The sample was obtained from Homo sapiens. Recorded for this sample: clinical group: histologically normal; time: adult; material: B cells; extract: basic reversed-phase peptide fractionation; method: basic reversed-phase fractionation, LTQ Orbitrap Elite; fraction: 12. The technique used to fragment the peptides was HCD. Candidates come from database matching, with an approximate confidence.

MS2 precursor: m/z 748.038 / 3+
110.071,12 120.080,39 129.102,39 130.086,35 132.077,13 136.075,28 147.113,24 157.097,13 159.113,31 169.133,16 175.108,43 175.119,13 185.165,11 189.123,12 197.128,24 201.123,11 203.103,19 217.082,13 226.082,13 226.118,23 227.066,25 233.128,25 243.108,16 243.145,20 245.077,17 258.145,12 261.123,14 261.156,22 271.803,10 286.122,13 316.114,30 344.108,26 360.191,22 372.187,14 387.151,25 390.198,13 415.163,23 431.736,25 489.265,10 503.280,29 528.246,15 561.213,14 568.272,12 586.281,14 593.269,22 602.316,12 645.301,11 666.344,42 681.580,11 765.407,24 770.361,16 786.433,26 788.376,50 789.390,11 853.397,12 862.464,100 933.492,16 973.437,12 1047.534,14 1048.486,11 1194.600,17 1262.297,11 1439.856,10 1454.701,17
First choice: TTDENKVPYFNAPVYLENK, probability 99%
Modifications: none | Chemical formula: C102H152N24O33 | Intensity explained: 64% | From protein: H/ACA ribonucleoprotein complex subunit 1 (GAR1, Q9NY12) | Protein's organism: Homo sapiens | Precursor neutral mass: 2241.092 Da | Order not shown by the fragments: D3-N5, K6-V7, P8-Y9
Ions assigned: [(120.080, "F immonium"), (129.102, "y1-H2O"), (130.086, "y1-NH3"), (136.075, "Y immonium"), (147.113, "y1"), (169.133, "int. VP-CO"), (175.108, "a2"), (197.128, "int. VP"), (203.103, "b2"), (217.082, "int. TD"), (227.066, "int. DE-H2O"), (233.128, "int. PY-CO"), (243.145, "y2-H2O"), (245.077, "int. DE"), (261.123, "int. PY"), (261.156, "y2"), (360.191, "int. VPY"), (372.187, "y3-H2O"), (390.198, "y3"), (431.736, "y7++"), (503.280, "y4"), (561.213, "b5"), (593.269, "int. PYFNA"), (602.316, "int. PVYLE"), (666.344, "y5"), (765.407, "y6"), (770.361, "b7-H2O"), (788.376, "b7"), (862.464, "y7"), (933.492, "y8"), (1047.534, "y9"), (1048.486, "b9"), (1194.600, "y10")]